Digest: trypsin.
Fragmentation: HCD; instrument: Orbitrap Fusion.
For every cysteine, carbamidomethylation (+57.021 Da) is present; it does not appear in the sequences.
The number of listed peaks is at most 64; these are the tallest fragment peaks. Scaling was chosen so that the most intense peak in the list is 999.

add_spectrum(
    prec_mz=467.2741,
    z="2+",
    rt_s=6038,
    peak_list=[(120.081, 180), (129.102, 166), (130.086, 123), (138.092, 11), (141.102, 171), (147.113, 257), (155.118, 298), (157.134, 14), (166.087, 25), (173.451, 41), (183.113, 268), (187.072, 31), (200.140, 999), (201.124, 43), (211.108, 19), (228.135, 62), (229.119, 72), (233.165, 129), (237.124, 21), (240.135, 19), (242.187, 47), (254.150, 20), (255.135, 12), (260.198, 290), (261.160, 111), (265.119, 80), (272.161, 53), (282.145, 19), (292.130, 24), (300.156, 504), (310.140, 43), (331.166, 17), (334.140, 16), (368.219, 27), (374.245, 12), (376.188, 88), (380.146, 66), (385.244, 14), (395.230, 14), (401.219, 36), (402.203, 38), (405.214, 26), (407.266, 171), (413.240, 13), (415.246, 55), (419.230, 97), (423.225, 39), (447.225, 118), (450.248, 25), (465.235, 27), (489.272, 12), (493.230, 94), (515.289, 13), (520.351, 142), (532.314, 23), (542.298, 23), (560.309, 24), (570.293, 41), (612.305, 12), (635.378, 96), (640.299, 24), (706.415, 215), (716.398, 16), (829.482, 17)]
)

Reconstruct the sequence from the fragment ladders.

The precursor sits at m/z 467.2741 with charge 2+, so the neutral mass is 932.534 Da.

y series from the C-terminal end, starting value H2O + H+ (19.018):
y1 147.113: +128.095 = K
y2 260.198: +113.085 = L/I
y3 407.266: +147.068 = F
y4 520.351: +113.085 = L/I
y5 635.378: +115.027 = D
y6 706.415: +71.037 = A
Difference between MH+ and the last y ion: 227.13 = a gap that could be A + R, or L/I + N, or Q + V

From these steps alone: (227.13 Da)ADLFLK. I and L are not distinguished.

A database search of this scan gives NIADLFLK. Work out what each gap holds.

NI weighs 227.127, for the gap of 227.13.
Its calculated mass is 932.533 Da, and the precursor gives 932.534.

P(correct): 99%
Peak labels: 120.081 is F immonium | 129.102 is y_1-H2O | 130.086 is y_1-NH3 | 147.113 is y_1 | 187.072 is int AD | 200.140 is a_2 | 201.124 is int DL-CO | 211.108 is b_2-NH3 | 228.135 is b_2 | 229.119 is int DL | 233.165 is int LF-CO | 242.187 is y_2-H2O | 260.198 is y_2 | 261.160 is int LF | 282.145 is b_3-NH3 | 300.156 is int IAD | 374.245 is int LFL | 376.188 is int DLF | 407.266 is y_3 | 413.240 is int IADL | 447.225 is int ADLF | 489.272 is int DLFL | 520.351 is y_4 | 635.378 is y_5 | 706.415 is y_6